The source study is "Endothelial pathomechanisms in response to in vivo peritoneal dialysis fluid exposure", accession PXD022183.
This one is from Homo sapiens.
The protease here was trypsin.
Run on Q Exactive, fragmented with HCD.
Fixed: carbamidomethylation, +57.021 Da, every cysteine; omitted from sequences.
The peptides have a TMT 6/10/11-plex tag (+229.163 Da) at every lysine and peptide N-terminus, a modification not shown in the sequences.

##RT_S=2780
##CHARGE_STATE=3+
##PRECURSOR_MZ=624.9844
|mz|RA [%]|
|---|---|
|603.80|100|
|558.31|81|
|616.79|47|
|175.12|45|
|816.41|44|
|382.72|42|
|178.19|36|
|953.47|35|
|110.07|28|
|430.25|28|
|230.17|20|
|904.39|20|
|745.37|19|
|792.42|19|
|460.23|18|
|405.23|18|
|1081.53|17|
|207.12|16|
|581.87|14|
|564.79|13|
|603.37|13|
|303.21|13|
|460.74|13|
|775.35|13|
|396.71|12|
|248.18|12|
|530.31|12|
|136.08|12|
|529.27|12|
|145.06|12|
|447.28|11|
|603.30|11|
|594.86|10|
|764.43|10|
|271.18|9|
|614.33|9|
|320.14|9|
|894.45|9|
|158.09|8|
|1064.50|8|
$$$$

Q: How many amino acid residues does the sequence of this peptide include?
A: Length: 13 residues.

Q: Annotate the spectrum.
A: y1 (175.12), y4 (614.33), y5 (745.37), y6 (816.41), y7 (953.47), y8 (1081.53), b2 (430.25), b3 (558.31), b5 (792.42), b5 2+ (396.71), b6 2+ (460.74), b7 2+ (529.27), b8 2+ (564.79), y1-NH3 (158.09), y2-NH3 (271.18), y8-NH3 (1064.50), a3 (530.31), a5 (764.43), imm H (110.07), imm Y (136.08), cleaved tag (230.17)

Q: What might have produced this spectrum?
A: AEQPHQHAMYYLR (confidence 0.99)

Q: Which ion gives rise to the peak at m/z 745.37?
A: m/z 745.37 is assigned as y5, that is, the last 5 residues (MYYLR), charge 1+.